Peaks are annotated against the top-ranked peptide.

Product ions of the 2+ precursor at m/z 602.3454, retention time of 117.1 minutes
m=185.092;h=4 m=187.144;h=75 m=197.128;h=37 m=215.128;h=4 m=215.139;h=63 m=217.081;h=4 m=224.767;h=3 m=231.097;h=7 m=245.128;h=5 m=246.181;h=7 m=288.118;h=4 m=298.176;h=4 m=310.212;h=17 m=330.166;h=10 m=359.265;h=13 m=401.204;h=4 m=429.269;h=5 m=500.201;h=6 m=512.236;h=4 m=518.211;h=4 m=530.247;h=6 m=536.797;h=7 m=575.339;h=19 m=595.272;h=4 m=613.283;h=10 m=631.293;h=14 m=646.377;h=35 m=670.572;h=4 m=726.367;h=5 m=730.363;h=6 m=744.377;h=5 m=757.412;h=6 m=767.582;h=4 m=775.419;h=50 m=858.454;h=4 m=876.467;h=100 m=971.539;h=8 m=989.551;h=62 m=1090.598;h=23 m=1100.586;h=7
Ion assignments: 187.144 is a2+, 197.128 is b2-H2O+, 215.139 is b2+, 217.081 is int(SE), 231.097 is int(TE), 246.181 is y2+, 288.118 is int(EAS), 310.212 is b3-H2O+, 330.166 is int(SEL), 359.265 is y3+, 401.204 is int(ASEL), 429.269 is b4+, 536.797 is y10-H2O++, 575.339 is y5+, 646.377 is y6+, 757.412 is y7-H2O+, 775.419 is y7+, 858.454 is y8-H2O+, 876.467 is y8+, 971.539 is y9-H2O+, 989.551 is y9+, 1090.598 is y10+
Candidates:
- LTLTEASELVK, 99%
Chemical formula: C53H94N12O19 | Monoisotopic mass: 1202.6758 Da | Explained intensity: 85% | Cleavages seen: 8 of 10 | Species: Chlorobaculum tepidum | Measured neutral mass: 1202.676 Da | Residues the ladder does not order: S7-E8, V10-K11

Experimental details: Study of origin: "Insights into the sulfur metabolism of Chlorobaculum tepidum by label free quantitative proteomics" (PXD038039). Taxonomy: Chlorobaculum tepidum TLS. Experimental condition: material: whole cell lysate; time: 40 hours post incubation. Digest: trypsin. Which fragmentation method? HCD.